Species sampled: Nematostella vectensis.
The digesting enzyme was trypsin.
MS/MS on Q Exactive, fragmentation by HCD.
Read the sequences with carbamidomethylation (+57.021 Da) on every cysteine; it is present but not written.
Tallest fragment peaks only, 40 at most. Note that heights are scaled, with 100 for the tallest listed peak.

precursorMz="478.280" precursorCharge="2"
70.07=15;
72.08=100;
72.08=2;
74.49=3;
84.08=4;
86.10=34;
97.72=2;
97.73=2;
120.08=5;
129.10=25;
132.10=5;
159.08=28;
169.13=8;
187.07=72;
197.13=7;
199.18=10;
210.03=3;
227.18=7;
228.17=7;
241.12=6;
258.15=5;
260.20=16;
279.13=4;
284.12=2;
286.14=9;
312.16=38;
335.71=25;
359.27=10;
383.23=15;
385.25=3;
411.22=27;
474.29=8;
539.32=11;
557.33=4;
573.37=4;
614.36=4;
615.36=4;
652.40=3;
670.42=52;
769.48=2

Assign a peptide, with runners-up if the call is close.
#1 DAVPVDVKI	0.99

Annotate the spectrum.
  132.10 y1
  260.20 y2
  359.27 y3
  474.29 y4
  573.37 y5
  670.42 y6
  335.71 y6 2+
  769.48 y7
  385.25 y7 2+
  187.07 b2
  286.14 b3
  159.08 a2
  258.15 a3
  169.13 VP-CO internal
  197.13 VP internal
  228.17 VK internal
  312.16 PVD internal
  411.22 VPVD internal
  539.32 PVDVK internal
  70.07 Imm-P
  72.08 Imm-V
  84.08 Imm-K-NH3
  86.10 Imm-L/I

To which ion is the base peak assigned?
The peak at m/z 72.08 belongs to Imm-V, i.e. the immonium ion of valine.

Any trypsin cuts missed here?
Missed sites: 1, after K8.